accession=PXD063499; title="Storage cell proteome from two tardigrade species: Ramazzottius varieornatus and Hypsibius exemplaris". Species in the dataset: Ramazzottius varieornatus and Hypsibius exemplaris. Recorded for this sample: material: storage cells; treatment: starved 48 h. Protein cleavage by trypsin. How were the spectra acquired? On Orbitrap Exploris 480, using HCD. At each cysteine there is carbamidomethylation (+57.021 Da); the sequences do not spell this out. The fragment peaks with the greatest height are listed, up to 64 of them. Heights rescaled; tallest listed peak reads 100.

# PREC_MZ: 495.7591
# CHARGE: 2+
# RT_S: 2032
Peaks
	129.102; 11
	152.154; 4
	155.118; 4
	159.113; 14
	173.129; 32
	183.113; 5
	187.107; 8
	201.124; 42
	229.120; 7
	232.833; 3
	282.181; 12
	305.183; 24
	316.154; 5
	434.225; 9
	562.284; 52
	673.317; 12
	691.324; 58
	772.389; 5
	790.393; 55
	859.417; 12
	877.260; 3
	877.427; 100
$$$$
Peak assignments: y(3) (305.183), y(4) (434.225), y(6) (562.284), y(7) (691.324), y(8) (790.393), y(9) (877.427), b(2) (201.124), y(1)-H2O (129.102), y(7)-H2O (673.317), y(8)-H2O (772.389), y(9)-H2O (859.417), b(2)-H2O (183.113), b(3)-H2O (282.181), a(2) (173.129), int. SV-CO (159.113), int. SV (187.107), int. VE (229.120)
Peptide call: ISVEGAEGTK
Certainty: 99%
Modified residues: none; Calculated monoisotopic mass: 989.5029 Da; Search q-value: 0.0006; Source protein: rRNA 2'-O-methyltransferase fibrillarin (BV898_06069, A0A1W0WX67); Location: 131-140; Neutral mass: 989.504 Da; Residues the ladder does not order: G5-A6, G8-K10